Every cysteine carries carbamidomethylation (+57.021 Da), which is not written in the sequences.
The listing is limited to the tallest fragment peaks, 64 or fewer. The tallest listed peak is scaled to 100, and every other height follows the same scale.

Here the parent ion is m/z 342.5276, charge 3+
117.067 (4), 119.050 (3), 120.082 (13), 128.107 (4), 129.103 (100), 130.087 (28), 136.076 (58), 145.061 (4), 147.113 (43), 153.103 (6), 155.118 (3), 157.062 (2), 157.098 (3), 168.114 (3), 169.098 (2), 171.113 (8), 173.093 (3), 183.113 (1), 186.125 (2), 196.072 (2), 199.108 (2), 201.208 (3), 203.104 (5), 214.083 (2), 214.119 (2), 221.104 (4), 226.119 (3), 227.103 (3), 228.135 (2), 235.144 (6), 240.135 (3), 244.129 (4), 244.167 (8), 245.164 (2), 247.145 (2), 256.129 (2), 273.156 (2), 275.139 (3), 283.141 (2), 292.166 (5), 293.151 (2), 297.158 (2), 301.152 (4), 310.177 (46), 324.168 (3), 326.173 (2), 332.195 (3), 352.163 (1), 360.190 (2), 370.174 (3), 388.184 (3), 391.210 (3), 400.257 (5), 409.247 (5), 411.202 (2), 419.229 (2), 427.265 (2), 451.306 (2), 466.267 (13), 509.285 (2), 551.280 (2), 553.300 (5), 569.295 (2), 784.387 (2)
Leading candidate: IKGSSSGVYK [99%]
Modifications: none
Molecular formula: C45H76N12O15
Backbone bonds with an ion: 6 of 9
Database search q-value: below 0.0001
Order not fixed by the main ion series: I1-K2, G3-S5
Labelled peaks:
mz,ion
147.113,y1 +K
310.177,y2 +Y
409.247,y3 +V
466.267,y4 +G
553.300,y5 +S
784.387,y8 +GSS
129.103,y1-H2O
130.087,y1-NH3
292.166,y2-H2O
293.151,y2-NH3
228.135,b5-H2O++
117.067,int GS-CO
145.061,int GS
157.098,int GV
186.125,int KG
226.119,int SGV-H2O
244.129,int SGV
273.156,int KGS
360.190,int KGSS
136.076,immonium Y

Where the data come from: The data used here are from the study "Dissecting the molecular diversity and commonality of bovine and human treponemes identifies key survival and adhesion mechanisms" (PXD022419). Digested with trypsin. Recorded on Q Exactive.